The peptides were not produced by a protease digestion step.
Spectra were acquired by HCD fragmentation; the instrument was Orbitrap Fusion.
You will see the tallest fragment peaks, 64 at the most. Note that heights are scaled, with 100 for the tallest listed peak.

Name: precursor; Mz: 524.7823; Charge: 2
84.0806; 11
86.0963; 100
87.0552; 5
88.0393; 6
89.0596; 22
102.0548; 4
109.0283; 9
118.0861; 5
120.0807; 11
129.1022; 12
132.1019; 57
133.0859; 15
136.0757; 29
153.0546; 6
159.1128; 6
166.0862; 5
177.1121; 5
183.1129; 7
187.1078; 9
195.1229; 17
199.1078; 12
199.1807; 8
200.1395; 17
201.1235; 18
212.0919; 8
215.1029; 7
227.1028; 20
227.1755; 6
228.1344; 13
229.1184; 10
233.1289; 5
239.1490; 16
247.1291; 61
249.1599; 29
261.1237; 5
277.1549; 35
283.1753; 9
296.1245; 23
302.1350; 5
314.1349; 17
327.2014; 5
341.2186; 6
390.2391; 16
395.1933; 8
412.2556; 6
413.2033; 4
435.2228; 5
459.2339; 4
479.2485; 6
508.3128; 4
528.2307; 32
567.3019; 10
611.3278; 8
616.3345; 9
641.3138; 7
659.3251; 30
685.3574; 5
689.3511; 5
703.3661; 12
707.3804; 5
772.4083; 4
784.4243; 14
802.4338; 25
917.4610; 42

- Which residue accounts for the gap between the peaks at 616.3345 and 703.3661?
  The residue mass of serine (S) is 87.0320, which matches the gap of 87.0316.

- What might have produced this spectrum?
  YLLPESVDL
P(correct): 99%

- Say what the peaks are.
  132.1019,y1 +L
247.1291,y2 +D
659.3251,y6
772.4083,y7 +L
277.1549,b2 +YL
390.2391,b3 +L
616.3345,b5 +PE
703.3661,b6 +S
802.4338,b7 +V
917.4610,b8 +D
229.1184,y2-H2O
641.3138,y6-H2O
685.3574,b6-H2O
784.4243,b7-H2O
249.1599,a2
159.1128,int. SV-CO
187.1078,int. SV
199.1078,int. PE-CO
199.1807,int. LL-CO
215.1029,int. VD
227.1028,int. PE
227.1755,int. LL
296.1245,int. PES-H2O
302.1350,int. SVD
314.1349,int. PES
413.2033,int. PESV
528.2307,int. PESVD
86.0963,immonium L/I
88.0393,immonium D
102.0548,immonium E
136.0757,immonium Y